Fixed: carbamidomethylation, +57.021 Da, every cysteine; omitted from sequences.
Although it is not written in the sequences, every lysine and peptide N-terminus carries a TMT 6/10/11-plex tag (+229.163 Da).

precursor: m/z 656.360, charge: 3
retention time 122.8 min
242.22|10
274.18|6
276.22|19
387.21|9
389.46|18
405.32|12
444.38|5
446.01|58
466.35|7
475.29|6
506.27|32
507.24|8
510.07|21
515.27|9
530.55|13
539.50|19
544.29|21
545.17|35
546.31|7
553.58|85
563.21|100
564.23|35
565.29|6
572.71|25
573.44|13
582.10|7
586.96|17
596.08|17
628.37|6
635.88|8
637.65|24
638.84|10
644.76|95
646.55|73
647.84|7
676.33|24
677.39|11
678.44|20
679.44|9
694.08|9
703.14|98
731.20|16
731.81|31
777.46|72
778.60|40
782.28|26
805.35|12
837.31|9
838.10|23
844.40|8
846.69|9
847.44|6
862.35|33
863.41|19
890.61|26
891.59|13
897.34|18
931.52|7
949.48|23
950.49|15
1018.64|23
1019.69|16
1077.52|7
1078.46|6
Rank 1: FTSLVLQSGELGTETR (prob. 99%)
Modifications: only the fixed ones | Molecular formula: C83[13C]4H144N21[15N]O29 | Matched intensity: 75% | Bonds covered: 12 of 15 | Protein match: Hydrogenase maturase HydE (PAPYR_4383, M4QSW6) | Measured neutral mass: 1966.058 Da | Residues the ladder does not order: F1-L4
What each peak is: {"y2": 276.22, "y3-18": 387.21, "y3": 405.32, "b6^2": 446.01, "y9-18^2": 466.35, "y9^2": 475.29, "y4": 506.27, "y4 13C": 507.24, "y10^2": 539.50, "b8-18^2": 544.29, "b8^2": 553.58, "y5": 563.21, "y5 13C": 564.23, "b9^2": 582.10, "y11-18^2": 586.96, "y11^2": 596.08, "b10^2": 646.55, "y6": 676.33, "y6 13C": 677.39, "b4": 678.44, "b4 13C": 679.44, "b11-18^2": 694.08, "b11^2": 703.14, "b12^2": 731.81, "b5": 777.46, "b5 13C": 778.60, "b13^2": 782.28, "y7": 805.35, "y8-18": 844.40, "b14^2": 846.69, "y8": 862.35, "y8 13C": 863.41, "b6": 890.61, "b6 13C": 891.59, "b15^2": 897.34, "y9-18": 931.52, "y9": 949.48, "y9 13C": 950.49, "b7": 1018.64, "b7 13C": 1019.69, "y10": 1077.52, "y10 13C": 1078.46}

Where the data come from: Organism: Paratrimastix pyriformis. Experimental condition: material: cells; tmt channels: differential centrifugation subcellular fractions (LOPIT). Digestion protease: trypsin. Fragmentation was carried out by CID, with Orbitrap Fusion as the instrument. Fragment tolerance: 0.5 m/z.